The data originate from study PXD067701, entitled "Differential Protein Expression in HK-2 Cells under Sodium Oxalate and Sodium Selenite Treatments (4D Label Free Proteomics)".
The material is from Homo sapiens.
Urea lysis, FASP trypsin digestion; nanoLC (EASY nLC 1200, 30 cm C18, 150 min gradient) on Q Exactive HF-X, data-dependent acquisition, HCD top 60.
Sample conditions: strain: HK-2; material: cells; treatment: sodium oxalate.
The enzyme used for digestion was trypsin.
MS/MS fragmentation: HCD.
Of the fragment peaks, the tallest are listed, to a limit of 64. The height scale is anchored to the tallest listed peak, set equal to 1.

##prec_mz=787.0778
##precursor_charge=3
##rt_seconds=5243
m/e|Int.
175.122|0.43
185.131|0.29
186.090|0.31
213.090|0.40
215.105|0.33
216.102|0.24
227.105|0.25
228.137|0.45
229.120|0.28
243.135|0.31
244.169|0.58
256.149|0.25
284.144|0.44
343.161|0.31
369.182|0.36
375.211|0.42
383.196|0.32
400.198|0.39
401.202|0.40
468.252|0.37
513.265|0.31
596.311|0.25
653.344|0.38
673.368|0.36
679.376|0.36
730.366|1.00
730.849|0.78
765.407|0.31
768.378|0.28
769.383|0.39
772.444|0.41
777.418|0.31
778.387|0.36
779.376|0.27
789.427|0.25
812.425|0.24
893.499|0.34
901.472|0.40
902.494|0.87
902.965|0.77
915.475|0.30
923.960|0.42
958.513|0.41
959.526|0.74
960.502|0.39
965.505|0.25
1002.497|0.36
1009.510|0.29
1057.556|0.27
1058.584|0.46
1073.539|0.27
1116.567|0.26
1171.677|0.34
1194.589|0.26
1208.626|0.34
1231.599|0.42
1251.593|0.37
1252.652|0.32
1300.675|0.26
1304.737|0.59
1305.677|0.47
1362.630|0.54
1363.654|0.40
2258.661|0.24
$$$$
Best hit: VDINAPDVGVQGPDWHLK(carb)MPK
Confidence: tentative
Measured neutral mass: 2358.212 Da
Annotation: b_2+ (215.105) | y_2+ (244.169) | y_3+ (375.211) | b_5+ (513.265) | y_13++ (768.378) | y_16++ (923.960) | y_7-NH3+ (965.505) | y_9+ (1194.589)